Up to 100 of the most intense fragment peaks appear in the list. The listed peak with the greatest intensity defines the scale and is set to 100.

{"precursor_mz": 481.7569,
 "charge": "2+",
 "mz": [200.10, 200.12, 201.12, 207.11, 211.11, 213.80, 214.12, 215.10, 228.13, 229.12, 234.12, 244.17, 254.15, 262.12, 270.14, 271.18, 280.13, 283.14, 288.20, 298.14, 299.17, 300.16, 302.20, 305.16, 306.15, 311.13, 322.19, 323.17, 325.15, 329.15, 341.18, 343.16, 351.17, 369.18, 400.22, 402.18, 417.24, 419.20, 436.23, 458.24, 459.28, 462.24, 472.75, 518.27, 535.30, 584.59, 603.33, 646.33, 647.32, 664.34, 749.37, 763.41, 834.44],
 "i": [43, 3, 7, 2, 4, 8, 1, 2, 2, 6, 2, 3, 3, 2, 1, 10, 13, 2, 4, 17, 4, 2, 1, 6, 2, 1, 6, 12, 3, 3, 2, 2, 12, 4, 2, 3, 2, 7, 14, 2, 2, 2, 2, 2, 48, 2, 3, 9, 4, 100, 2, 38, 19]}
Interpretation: GAAVEVNFR, probability 99%
Precursor error: +1.2 ppm
Explained intensity: 69%
Bonds covered: 6 of 8
Peak annotations: y2 at 322.19, y3 at 436.23, y4 at 535.30, y5 at 664.34, y6 at 763.41, y7 at 834.44, b3 at 200.10, b4 at 299.17, y2-17 at 305.16, y3-17 at 419.20, y4-17 at 518.27, y5-18 at 646.33, y5-17 at 647.32, precursor-18^2+ at 472.75, internal VN at 214.12, internal VE at 229.12, internal NF at 262.12, internal EVN-18 at 325.15, internal EVN at 343.16

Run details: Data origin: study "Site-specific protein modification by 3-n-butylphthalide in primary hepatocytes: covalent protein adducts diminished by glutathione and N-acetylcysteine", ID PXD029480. The sample was taken from Rattus norvegicus. Proteins were cut into peptides with trypsin. Tandem mass spectra were obtained on Q Exactive HF-X.